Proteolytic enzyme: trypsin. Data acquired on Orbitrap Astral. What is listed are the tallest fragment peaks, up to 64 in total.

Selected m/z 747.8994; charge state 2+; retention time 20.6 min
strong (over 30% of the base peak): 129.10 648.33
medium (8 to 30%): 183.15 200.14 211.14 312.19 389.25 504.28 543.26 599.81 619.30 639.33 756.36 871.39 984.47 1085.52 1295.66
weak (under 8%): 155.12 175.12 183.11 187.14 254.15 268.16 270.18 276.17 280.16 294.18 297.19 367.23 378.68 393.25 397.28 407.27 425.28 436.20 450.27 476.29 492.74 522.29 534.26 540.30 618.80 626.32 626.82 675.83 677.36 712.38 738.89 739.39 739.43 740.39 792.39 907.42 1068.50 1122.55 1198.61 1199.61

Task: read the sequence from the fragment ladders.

Since the precursor at m/z 747.8994 has charge 2+, its neutral mass is 1493.784 Da.

The y ladder begins at 19.018 (water plus a proton) and is read from the C-terminus:
y1 175.12: +156.10 = R
y2 276.17: +101.05 = T
y3 389.25: +113.08 = L/I
y4 504.28: +115.03 = D
y5 619.30: +115.02 = D
y6 756.36: +137.06 = H
y7 871.39: +115.03 = D
y8 984.47: +113.08 = L/I
y9 1085.52: +101.05 = T
y10 1198.61: +113.09 = L/I
y11 1295.66: +97.05 = P
From the end of the y ladder to the whole peptide (MH+): 199.13 = a gap (could be A + K, in either order)

b ladder from the N-terminus, baseline proton = 1.007:
b2 200.14: +199.13 = a gap (could be A + K, in either order)
b3 297.19: +97.05 = P
b? 739.43: +442.24 = a stretch that the mass alone does not identify

Result: [199.13]PLTLDHDDLTR, incomplete where a mass is shown. Leu and Ile weigh the same, so both are written L.

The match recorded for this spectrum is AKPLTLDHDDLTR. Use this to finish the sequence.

199.13 Da is AK, whose residues add up to 199.132.
Whole peptide: calculated 1493.784 Da, measured 1493.784.

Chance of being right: 0.99
Identified fragments: 648.33 y11++, 543.26 y9++, 756.36 y6, 1295.66 y11, 871.39 y7, 183.15 PL-CO internal, 1085.52 y9, 389.25 y3, 211.14 PL internal, 984.47 y8, 312.19 PLT internal, 200.14 b2, 639.33 y11-H2O++, 599.81 y10++, 504.28 y4, 619.30 y5, 540.30 PLTLD internal, 175.12 y1, 712.38 y12++, 1199.61 y10 iso1, 1198.61 y10, 294.18 PLT-H2O internal, 492.74 y8++, 393.25 b4-NH3, 677.36 PLTLDH internal, 276.17 y2, 280.16 b3-NH3, 425.28 PLTL internal, 183.11 b2-NH3, 534.26 y9-H2O++, 436.20 y7++, 1068.50 y9-NH3, 739.39 parent-H2O++ iso1, 738.89 parent-H2O++, 378.68 y6++, 297.19 b3, 739.43 b7